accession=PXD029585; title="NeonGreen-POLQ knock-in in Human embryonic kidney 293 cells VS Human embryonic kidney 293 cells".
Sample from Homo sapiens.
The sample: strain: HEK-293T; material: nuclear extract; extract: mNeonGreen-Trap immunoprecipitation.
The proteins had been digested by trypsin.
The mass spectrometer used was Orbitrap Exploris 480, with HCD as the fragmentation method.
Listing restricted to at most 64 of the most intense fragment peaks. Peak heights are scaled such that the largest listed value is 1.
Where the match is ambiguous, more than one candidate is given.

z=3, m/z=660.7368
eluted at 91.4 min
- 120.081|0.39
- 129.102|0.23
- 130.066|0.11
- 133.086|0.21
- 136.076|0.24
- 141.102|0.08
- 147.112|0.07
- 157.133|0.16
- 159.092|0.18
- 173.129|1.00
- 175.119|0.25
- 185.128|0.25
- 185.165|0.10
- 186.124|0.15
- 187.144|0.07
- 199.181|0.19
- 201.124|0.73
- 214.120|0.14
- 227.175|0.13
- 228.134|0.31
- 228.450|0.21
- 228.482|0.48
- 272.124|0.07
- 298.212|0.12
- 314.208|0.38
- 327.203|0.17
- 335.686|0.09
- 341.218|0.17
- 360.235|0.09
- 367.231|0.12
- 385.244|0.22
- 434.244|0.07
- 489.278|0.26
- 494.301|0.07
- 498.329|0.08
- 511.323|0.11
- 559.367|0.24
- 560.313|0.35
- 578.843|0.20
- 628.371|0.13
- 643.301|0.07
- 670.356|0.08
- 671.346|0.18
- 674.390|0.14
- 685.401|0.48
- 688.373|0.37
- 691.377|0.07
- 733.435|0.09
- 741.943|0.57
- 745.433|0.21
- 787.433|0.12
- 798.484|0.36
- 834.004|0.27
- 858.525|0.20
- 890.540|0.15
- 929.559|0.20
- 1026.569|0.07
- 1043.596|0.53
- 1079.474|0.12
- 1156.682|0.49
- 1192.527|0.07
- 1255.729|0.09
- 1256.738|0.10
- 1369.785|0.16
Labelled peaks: 147.11 -> y1 +K; 360.24 -> y3 +GR; 559.37 -> y5 +AK; 674.39 -> y6 +D; 745.43 -> y7 +A; 858.53 -> y8 +L; 929.56 -> y9 +A; 1043.60 -> y10 +N; 1156.68 -> y11 +L; 578.84 -> y11 2+; 628.37 -> y12 2+ +V; 1369.79 -> y13 +N; 685.40 -> y13 2+; 741.94 -> y14 2+ +I; 798.48 -> y15 2+ +L; 834.00 -> y16 2+ +A; 890.54 -> y17 2+ +L; 201.12 -> b2 +SL; 314.21 -> b3 +L; 385.24 -> b4 +A; 498.33 -> b5 +L; 129.10 -> y1-H2O; 1026.57 -> y10-NH3; 733.44 -> y14-NH3 2+; 367.23 -> b4-H2O; 173.13 -> a2; 157.13 -> LA-CO internal; 185.13 -> LA internal; 186.12 -> KG internal; 199.18 -> LL-CO internal; 214.12 -> NV internal; 227.18 -> LL internal; 228.13 -> IN internal; 298.21 -> LLA internal; 327.20 -> INV internal; 341.22 -> LIN internal
Candidate: SLLALINVLNALADAKGRK (prob. 0.99)
Molecular formula: C88H158N26O25 | Theoretical neutral mass: 1979.1891 Da | Mass error: -0.3 ppm | Explained intensity: 67% | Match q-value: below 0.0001 | Observed mass: 1979.189 Da | Order not shown by the fragments: S1-L2, A15-K16, G17-R18